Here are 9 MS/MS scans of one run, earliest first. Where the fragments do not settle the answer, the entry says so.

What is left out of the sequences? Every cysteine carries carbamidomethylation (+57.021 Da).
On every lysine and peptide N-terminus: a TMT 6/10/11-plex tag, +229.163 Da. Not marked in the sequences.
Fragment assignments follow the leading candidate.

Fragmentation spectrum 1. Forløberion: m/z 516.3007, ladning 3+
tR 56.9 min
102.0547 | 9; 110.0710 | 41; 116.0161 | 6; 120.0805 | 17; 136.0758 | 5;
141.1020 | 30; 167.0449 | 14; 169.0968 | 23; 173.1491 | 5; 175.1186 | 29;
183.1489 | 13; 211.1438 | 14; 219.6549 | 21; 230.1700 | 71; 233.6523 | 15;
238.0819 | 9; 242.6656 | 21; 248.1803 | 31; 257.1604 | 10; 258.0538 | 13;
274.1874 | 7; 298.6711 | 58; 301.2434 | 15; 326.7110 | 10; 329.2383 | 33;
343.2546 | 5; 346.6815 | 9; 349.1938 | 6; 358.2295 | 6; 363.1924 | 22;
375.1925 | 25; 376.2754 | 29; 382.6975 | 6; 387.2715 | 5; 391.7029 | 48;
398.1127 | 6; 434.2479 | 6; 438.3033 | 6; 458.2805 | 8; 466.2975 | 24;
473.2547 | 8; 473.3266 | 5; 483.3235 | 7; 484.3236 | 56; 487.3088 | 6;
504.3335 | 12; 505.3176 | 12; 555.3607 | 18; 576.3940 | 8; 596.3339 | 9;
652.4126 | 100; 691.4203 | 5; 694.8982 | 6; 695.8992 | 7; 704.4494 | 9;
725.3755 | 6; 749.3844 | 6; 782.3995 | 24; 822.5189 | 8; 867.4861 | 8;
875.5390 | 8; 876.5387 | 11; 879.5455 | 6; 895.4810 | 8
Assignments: no assignments
Top hit: no confident match

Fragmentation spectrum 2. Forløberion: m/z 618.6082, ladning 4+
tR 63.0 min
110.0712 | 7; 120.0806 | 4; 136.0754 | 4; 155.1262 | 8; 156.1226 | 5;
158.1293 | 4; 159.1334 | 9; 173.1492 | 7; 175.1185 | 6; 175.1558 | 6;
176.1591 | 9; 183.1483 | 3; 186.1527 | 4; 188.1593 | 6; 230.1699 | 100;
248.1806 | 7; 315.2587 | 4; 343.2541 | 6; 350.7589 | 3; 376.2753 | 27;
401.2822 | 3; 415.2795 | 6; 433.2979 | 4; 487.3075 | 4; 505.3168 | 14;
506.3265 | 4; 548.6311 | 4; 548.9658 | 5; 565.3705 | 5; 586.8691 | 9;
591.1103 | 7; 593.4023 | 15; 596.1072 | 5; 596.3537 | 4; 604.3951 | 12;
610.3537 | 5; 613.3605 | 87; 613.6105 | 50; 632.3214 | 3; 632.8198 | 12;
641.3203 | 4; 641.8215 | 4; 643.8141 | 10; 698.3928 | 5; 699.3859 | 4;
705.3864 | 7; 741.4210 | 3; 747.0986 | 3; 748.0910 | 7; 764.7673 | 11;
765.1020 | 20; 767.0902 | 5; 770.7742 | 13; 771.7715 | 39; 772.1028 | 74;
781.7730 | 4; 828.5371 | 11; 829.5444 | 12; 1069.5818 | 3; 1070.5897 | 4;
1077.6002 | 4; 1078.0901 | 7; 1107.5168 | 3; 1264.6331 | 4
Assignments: no assignments
Top hit: unassigned

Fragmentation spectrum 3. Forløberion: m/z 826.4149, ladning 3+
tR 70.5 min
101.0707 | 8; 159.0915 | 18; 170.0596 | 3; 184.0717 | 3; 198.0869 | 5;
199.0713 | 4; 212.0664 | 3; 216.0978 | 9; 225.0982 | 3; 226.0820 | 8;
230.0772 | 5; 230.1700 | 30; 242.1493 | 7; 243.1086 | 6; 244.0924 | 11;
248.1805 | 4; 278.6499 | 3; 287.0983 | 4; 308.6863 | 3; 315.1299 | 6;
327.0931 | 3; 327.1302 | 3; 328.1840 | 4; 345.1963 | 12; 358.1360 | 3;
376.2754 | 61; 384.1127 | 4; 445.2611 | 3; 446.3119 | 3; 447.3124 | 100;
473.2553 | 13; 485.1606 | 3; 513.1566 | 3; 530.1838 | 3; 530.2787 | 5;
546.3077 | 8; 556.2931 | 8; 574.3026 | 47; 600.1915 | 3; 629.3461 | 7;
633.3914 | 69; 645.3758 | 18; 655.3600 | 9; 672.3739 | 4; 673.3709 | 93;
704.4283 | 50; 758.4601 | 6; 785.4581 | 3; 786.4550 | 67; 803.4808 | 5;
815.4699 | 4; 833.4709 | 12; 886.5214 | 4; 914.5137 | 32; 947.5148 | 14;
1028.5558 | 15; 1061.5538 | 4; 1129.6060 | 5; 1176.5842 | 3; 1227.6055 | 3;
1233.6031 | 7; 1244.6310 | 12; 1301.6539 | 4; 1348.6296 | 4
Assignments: 376.2754: y1 +K | 447.3124: y2 +A | 633.3914: y3 +W | 704.4283: y4 +A | 833.4709: y5 +E | 947.5148: y6 +N | 1061.5538: y7 +N | 1176.5842: y8 +N[+0.9840] | 1233.6031: y9 +G | 1348.6296: y10 +D | 345.1963: b1 +D | 473.2553: b2 +Q | 574.3026: b3 +T | 673.3709: b4 +V | 786.4550: b5 +I | 914.5137: b6 +Q | 1028.5558: b7 +N | 1129.6060: b8 +T | 1244.6310: b9 +D | 1301.6539: b10 +G | 308.6863: y3-NH3^2 | 556.2931: b3-H2O | 655.3600: b4-H2O | 1227.6055: b9-NH3 | 445.2611: a2 | 546.3077: a3 | 645.3758: a4 | 758.4601: a5 | 886.5214: a6 | 198.0869: internal-NT-H2O | 216.0978: internal-NT | 226.0820: internal-NE-H2O | 230.0772: internal-N[+0.9840]N | 242.1493: internal-IQ | 243.1086: internal-QN | 244.0924: internal-NE | 287.0983: internal-GN[+0.9840]N | 315.1299: internal-NEA | 358.1360: internal-NNE | 101.0707: Q immonium | 159.0915: W immonium | 230.1700: whole tag
Top hit: DQTVIQNTDGN[+0.9840]NNEAWAK, leaning, 80%; else DQTVIQNTDGNN[+0.9840]NEAWAK, doubtful, 15%
Same sequence; the site is what is uncertain.

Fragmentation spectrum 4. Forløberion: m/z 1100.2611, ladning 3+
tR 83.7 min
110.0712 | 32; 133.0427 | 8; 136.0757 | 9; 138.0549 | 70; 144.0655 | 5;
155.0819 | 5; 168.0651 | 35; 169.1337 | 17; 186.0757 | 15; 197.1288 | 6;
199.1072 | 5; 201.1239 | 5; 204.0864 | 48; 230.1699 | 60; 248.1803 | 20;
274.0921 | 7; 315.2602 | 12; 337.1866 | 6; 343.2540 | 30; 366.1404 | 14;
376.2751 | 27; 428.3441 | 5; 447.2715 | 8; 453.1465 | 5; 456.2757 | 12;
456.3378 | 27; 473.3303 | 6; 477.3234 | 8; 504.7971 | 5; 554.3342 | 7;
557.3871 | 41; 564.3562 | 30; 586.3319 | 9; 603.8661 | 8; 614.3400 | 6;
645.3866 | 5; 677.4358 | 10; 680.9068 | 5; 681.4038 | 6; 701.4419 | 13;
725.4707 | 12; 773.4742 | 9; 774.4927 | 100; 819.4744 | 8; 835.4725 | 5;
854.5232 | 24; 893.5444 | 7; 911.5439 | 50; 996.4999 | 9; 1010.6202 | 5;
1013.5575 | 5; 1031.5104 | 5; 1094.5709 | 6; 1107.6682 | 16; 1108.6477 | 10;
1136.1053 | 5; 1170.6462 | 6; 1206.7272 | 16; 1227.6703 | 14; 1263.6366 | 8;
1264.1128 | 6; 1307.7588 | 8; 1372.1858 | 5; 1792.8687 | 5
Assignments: 376.2751: y1 +K | 477.3234: y2 +T | 564.3562: y3 +S | 677.4358: y4 +I | 774.4927: y5 +P | 456.2757: y6^2 +H | 1010.6202: y7 +V | 1170.6462: y8 +C | 1227.6703: y9 +G | 614.3400: y9^2 | 1792.8687: y13 | 996.4999: y15^2 +AQ | 343.2540: b1 +L | 456.3378: b2 +I | 557.3871: b3 +T | 725.4707: b5 +PA | 854.5232: b6 +E | 911.5439: b7 +G | 1107.6682: b9 +PV | 1206.7272: b10 +V | 1307.7588: b11 +T | 447.2715: y6-H2O^2 | 315.2602: a1 | 428.3441: a2 | 1094.5709: precursor-NH3^3 | 155.0819: internal-GP | 169.1337: internal-PV-CO | 197.1288: internal-PV | 199.1072: internal-TP | 201.1239: internal-VT | 453.1465: internal-YEC | 110.0712: H immonium | 133.0427: C(cam) immonium | 136.0757: Y immonium | 230.1699: whole tag
Top hit: LITPAEGPVVTAQYECLGCVHPISTK, confident, 99%

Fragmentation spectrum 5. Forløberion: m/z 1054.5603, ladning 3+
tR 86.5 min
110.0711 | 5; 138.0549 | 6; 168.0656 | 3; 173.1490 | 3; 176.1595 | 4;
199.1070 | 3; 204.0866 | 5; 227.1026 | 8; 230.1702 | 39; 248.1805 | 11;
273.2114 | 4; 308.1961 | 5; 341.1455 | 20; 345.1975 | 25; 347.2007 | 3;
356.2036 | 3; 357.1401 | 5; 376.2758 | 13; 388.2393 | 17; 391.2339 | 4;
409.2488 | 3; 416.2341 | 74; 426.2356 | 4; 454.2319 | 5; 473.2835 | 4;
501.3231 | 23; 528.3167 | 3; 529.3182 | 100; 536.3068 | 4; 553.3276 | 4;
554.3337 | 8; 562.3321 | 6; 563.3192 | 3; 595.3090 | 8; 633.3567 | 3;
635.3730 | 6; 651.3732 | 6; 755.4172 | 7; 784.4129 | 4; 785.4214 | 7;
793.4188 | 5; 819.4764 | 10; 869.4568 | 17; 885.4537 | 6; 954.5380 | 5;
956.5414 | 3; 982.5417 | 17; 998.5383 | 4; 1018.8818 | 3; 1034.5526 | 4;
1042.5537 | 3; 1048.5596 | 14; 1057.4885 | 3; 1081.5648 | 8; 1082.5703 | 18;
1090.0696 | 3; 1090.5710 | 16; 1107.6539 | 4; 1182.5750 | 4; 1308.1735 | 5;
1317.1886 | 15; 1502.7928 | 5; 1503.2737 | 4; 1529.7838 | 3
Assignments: 376.2758: y1 +K | 536.3068: y2 +C | 635.3730: y3 +V | 1107.6539: y5 +KD | 554.3337: y5^2 | 785.4214: y9^2 | 1090.5710: y15^2 | 1317.1886: y19^2 | 345.1975: b1 +D | 416.2341: b2 +A | 529.3182: b3 +I | 755.4172: b5 +PE | 869.4568: b6 +N | 982.5417: b7 +L | 1081.5648: y15-H2O^2 | 1308.1735: y19-H2O^2 | 388.2393: a2 | 501.3231: a3 | 1048.5596: precursor-H2O^3 | 199.1070: internal-PE-CO | 227.1026: internal-PE | 341.1455: internal-PEN | 454.2319: internal-IPEN | 230.1702: whole tag
Top hit: DAIPENLPP[+15.9949]LTADFAEDKDVCK, doubtful, 35%; else DAIPENLP[+15.9949]PLTADFAEDKDVCK, doubtful, 35%
Same sequence; the site is what is uncertain.

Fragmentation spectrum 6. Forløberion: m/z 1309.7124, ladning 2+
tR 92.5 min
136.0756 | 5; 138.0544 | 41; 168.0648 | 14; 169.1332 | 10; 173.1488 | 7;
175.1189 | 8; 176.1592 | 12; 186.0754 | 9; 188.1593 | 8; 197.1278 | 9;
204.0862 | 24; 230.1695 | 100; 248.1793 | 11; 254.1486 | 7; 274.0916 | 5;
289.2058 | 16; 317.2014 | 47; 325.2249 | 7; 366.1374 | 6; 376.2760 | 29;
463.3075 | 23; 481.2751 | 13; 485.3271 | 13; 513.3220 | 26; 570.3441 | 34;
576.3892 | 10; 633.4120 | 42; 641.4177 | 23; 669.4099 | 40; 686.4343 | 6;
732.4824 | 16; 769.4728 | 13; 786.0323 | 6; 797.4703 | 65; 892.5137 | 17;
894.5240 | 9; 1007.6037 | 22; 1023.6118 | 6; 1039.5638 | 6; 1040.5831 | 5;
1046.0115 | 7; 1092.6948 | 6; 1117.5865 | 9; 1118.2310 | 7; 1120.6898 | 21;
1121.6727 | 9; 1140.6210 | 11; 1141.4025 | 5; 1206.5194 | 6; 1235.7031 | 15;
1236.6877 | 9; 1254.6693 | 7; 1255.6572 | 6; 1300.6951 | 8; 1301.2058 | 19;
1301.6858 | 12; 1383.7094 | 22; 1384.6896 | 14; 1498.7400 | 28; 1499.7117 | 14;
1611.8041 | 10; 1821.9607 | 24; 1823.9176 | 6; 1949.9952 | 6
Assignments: 376.2760: y1 +K | 463.3075: y2 +S | 576.3892: y3 +L | 633.4120: y4 +G | 732.4824: y5 +V | 892.5137: y6 +C | 1140.6210: y8 +TF | 1254.6693: y9 +N | 1383.7094: y10 +E | 1498.7400: y11 +N[+0.9840] | 1611.8041: y12 +L | 1821.9607: y14 +PI | 1949.9952: y15 +Q | 317.2014: b1 +S | 513.3220: b3 +PV | 570.3441: b4 +G | 669.4099: b5 +V | 797.4703: b6 +Q | 894.5240: b7 +P | 1007.6037: b8 +I | 1120.6898: b9 +L | 1235.7031: b10 +N[+0.9840] | 289.2058: a1 | 485.3271: a3 | 641.4177: a5 | 769.4728: a6 | 1092.6948: a9 | 1300.6951: precursor-H2O^2 | 1301.2058: precursor-NH3^2 | 169.1332: internal-PV-CO | 197.1278: internal-PV | 254.1486: internal-PVG | 481.2751: internal-PVGVQ | 230.1695: whole tag
Top hit: SPVGVQPILN[+0.9840]ENTFCVGLSK, fairly confident, 95%

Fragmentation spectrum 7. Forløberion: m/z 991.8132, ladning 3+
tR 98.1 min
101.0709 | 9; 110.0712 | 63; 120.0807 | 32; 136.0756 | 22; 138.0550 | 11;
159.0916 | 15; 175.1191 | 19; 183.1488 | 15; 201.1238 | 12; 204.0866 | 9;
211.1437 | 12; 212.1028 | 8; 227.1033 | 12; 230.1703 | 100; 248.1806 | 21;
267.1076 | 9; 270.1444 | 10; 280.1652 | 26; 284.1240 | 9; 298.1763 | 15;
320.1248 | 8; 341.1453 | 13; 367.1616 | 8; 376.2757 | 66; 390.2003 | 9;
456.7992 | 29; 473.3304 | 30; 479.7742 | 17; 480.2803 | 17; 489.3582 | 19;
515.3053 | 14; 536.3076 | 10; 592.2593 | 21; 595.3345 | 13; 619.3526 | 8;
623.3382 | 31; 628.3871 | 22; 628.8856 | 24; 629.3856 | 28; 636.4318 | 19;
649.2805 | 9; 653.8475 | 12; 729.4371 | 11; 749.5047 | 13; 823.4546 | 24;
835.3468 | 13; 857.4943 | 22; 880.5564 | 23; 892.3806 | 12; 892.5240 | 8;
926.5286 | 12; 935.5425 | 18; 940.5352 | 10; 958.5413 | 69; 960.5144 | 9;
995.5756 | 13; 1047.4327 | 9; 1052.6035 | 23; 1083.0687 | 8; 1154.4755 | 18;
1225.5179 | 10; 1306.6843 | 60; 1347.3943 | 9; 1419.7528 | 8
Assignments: 376.2757: y1 +K | 489.3582: y2 +L | 636.4318: y3 +F | 749.5047: y4 +L | 880.5564: y5 +M | 995.5756: y6 +N[+0.9840] | 1052.6035: y7 +G | 595.3345: y8^2 +H | 390.2003: b1 +C | 592.2593: b3 +SD | 649.2805: b4 +G | 835.3468: b5 +W | 892.3806: b6 +G | 1154.4755: b8 +FD | 1225.5179: b9 +A | 1047.4327: b17^2 | 320.1248: internal-GFD | 110.0712: H immonium | 120.0807: F immonium | 159.0916: W immonium | 230.1703: whole tag
Top hit: CSDGWGFDATTLDEHGN[+0.9840]MLFLK, confident, 99%

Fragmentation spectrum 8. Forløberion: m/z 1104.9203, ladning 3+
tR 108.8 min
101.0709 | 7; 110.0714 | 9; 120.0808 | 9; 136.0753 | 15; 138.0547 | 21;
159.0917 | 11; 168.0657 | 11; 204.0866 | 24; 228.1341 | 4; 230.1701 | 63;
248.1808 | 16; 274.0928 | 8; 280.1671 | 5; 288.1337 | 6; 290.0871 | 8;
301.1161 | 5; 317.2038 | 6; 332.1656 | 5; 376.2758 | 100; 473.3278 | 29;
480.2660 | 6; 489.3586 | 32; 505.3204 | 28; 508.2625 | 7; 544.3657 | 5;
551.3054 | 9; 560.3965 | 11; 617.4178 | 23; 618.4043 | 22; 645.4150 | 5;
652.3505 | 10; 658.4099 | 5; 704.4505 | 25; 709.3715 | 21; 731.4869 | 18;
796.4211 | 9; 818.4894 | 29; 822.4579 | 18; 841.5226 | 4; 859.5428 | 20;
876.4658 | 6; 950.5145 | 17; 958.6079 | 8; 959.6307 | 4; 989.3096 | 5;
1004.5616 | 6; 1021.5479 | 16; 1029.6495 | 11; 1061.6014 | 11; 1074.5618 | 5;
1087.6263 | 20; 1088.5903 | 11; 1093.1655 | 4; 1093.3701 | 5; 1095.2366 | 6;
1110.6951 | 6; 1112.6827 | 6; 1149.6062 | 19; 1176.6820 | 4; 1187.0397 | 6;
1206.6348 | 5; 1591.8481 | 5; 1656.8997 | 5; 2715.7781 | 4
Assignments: 376.2758: y1 +K | 505.3204: y2 +E | 618.4043: y3 +L | 731.4869: y4 +L | 859.5428: y5 +Q | 958.6079: y6 +V | 1029.6495: y7 +A | 1176.6820: y8 +M[+15.9949] | 317.2038: b1 +S | 480.2660: b2 +Y | 551.3054: b3 +A | 652.3505: b4 +T | 709.3715: b5 +G | 822.4579: b6 +I | 950.5145: b7 +Q | 1021.5479: b8 +A | 1149.6062: b9 +Q | 1206.6348: b10 +G | 1591.8481: b14 | 841.5226: y5-H2O | 1112.6827: y8-CH4SO | 228.1341: internal-NI | 301.1161: internal-NDA | 332.1656: internal-LM[+15.9949]A | 101.0709: Q immonium | 136.0753: Y immonium | 230.1701: whole tag
Top hit: SYATGIQAQGGTNINDAMLM[+15.9949]AVQLLEK with an M+1 precursor, fairly confident, 95%

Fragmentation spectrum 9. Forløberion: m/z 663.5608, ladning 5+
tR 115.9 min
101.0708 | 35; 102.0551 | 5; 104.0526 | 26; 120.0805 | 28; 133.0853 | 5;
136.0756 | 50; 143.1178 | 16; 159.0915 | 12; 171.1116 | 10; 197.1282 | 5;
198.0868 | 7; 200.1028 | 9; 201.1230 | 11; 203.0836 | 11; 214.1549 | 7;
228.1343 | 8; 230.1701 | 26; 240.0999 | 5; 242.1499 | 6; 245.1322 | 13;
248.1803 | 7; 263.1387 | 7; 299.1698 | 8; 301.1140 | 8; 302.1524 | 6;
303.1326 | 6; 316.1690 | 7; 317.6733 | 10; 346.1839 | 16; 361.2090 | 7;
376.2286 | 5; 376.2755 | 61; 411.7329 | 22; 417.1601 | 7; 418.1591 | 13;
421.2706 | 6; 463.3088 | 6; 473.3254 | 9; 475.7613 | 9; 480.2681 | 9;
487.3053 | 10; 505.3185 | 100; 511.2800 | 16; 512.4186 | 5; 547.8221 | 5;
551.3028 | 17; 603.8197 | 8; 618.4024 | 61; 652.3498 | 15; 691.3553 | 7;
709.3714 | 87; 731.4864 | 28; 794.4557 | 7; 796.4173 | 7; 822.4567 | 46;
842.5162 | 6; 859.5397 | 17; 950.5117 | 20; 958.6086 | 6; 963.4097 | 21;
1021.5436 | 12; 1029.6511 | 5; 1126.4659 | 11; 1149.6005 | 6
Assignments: 376.2755: y1 +K | 505.3185: y2 +E | 618.4024: y3 +L | 731.4864: y4 +L | 859.5397: y5 +Q | 958.6086: y6 +V | 1029.6511: y7 +A | 480.2681: b2 +SY | 551.3028: b3 +A | 652.3498: b4 +T | 709.3714: b5 +G | 822.4567: b6 +I | 950.5117: b7 +Q | 1021.5436: b8 +A | 1149.6005: b9 +Q | 487.3053: y2-H2O | 842.5162: y5-NH3 | 421.2706: y5-H2O^2 | 691.3553: b5-H2O | 794.4557: a6 | 143.1178: internal-GI-CO | 171.1116: internal-GI | 200.1028: internal-QA | 203.0836: internal-AM | 214.1549: internal-IQ-CO | 228.1343: internal-NI | 242.1499: internal-IQ | 245.1322: internal-ML | 299.1698: internal-GIQ | 301.1140: internal-NDA | 316.1690: internal-AML | 101.0708: Q immonium | 102.0551: E immonium | 104.0526: M immonium | 136.0756: Y immonium | 230.1701: whole tag
Top hit: SYATGIQAQGGTNINDAMLM[+15.9949]AVQLLEK with an M+2 precursor, tentative, 50%; else SYATGIQAQGGTNINDAM[+15.9949]LMAVQLLEK with an M+2 precursor, doubtful, 35%
Same sequence; the site is what is uncertain.

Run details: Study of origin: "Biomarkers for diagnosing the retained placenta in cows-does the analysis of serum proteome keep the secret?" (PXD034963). Sample from Bos taurus. Conditions of this sample: material: serum; time: 12-24 h after calving; mixed groups: retained placenta and physiologic puerperium samples plus pooled internal standard. The enzyme used for digestion was trypsin. The measurements were made on Q Exactive.